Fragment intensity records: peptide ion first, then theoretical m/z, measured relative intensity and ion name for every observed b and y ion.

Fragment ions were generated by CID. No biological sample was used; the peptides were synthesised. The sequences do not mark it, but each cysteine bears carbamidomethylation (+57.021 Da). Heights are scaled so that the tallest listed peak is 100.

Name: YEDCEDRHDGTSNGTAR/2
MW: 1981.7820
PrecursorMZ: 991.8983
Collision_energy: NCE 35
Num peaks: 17
404.225 2 y4
518.268 2 y5
553.204 1 b8 2+
586.282 25 y11 2+
643.795 6 y12 2+
706.348 1 y7
763.369 100 y8
788.332 39 y14 2+
812.240 2 b6
845.845 4 y15 2+
878.396 7 y9
968.341 5 b7
1015.455 13 y10
1171.556 3 y11
1220.427 75 b9
1579.571 1 b13
1808.678 2 b16

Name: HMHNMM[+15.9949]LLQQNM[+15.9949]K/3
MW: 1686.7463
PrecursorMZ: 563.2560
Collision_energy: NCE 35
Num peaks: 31
260.608 10 b4 2+
269.107 5 b2
294.148 5 y2
326.128 17 b5 2+
332.658 5 y5 2+
389.200 17 y6 2+
399.646 71 b6 2+
406.166 2 b3
408.191 15 y3
445.742 7 y7 2+
456.188 100 b7 2+
512.730 100 b8 2+
519.260 32 y8 2+
520.208 32 b4
536.250 71 y4
576.759 37 b9 2+
584.780 10 y9 2+
640.788 20 b10 2+
641.801 7 y10 2+
651.249 12 b5
664.308 61 y5
697.810 7 b11 2+
710.331 5 y11 2+
771.328 20 b12 2+
775.851 7 y12 2+
777.392 34 y6
798.284 10 b6
890.476 17 y7
911.368 10 b7
1024.453 5 b8
1037.512 5 y8

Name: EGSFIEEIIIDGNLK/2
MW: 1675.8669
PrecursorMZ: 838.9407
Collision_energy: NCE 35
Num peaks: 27
260.197 2 y2
274.103 3 b3
374.240 3 y3
421.172 4 b4
431.261 28 y4
534.256 13 b5
546.288 75 y5
628.858 2 y11 2+
659.372 92 y6
663.298 8 b6
702.393 4 y12 2+
745.909 2 y13 2+
772.456 100 y7
774.419 34 y14 2+
792.341 15 b7
885.540 41 y8
905.425 35 b8
1014.583 40 y9
1018.509 37 b9
1131.593 26 b10
1143.626 95 y10
1246.620 14 b11
1256.710 22 y11
1303.642 4 b12
1403.778 6 y12
1417.685 3 b13
1530.769 5 b14

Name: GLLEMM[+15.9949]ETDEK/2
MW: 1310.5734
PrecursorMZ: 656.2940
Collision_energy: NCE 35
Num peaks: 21
276.155 10 y2
284.197 22 b3
311.140 1 y5 2+
391.182 14 y3
413.239 9 b4
450.178 4 y7 2+
492.230 22 y4
514.699 6 y8 2+
544.280 6 b5
571.241 100 y9 2+
621.273 20 y5
627.783 10 y10 2+
691.315 9 b6
768.308 16 y6
820.358 14 b7
899.349 52 y7
921.406 12 b8
1028.391 47 y8
1036.433 13 b9
1141.475 13 y9
1165.475 9 b10

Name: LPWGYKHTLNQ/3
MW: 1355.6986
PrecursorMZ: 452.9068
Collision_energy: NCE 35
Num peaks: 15
147.076 12 y1
211.144 7 b2
261.119 5 y2
373.205 2 b6 2+
374.203 2 y3
397.223 3 b3
441.735 40 b7 2+
475.251 1 y4
480.749 5 y8 2+
492.259 4 b8 2+
548.801 21 b9 2+
573.788 40 y9 2+
605.822 69 b10 2+
612.310 2 y5
622.315 100 y10 2+

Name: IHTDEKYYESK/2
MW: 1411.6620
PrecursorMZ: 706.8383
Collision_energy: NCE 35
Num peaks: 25
234.145 16 y2
251.150 34 b2
345.161 3 y5 2+
352.198 5 b3
363.187 3 y3
444.217 2 b7 2+
467.225 6 b4
473.729 2 y7 2+
525.748 3 b8 2+
526.251 10 y4
581.767 5 y9 2+
590.269 5 b9 2+
596.267 6 b5
633.786 18 b10 2+
650.296 42 y10 2+
689.314 100 y5
724.362 5 b6
817.409 10 y6
887.426 6 b7
946.452 15 y7
1050.489 8 b8
1061.479 18 y8
1162.526 79 y9
1179.532 26 b9
1266.564 5 b10